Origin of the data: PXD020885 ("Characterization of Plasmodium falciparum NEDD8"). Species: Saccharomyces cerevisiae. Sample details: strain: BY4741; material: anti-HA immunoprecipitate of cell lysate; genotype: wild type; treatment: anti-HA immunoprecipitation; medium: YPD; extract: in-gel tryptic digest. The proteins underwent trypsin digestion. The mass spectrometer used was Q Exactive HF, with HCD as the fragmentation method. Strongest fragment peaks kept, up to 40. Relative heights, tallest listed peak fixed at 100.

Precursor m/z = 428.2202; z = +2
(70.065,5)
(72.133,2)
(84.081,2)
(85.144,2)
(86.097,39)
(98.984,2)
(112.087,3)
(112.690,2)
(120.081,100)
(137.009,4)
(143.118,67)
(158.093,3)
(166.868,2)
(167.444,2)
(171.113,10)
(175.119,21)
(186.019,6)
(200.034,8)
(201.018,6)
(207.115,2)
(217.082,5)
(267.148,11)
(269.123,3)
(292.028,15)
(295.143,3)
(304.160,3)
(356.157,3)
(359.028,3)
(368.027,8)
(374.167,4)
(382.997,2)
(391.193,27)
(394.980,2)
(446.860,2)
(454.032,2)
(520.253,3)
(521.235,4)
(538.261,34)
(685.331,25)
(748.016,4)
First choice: GLFFSER
Confidence: near certain, 99%
Modifications: none; Elemental formula: C40H58N10O11; Monoisotopic mass: 854.4287 Da; Precursor mass error: -3.3 ppm; Bonds covered: 5 of 6; Protein: Tryptophan--tRNA ligase, cytoplasmic (WRS1, Q12109); Location: 82-88; Protein's organism: Saccharomyces cerevisiae
Identified fragments:
86.097: immonium L/I
112.087: immonium R-NH3
120.081: immonium F
143.118: a2
158.093: y1-NH3
171.113: b2
175.119: y1
217.082: internal SE
267.148: internal FF-CO
295.143: internal FF
304.160: y2
374.167: y3-NH3
391.193: y3
520.253: y4-H2O
521.235: y4-NH3
538.261: y4
685.331: y5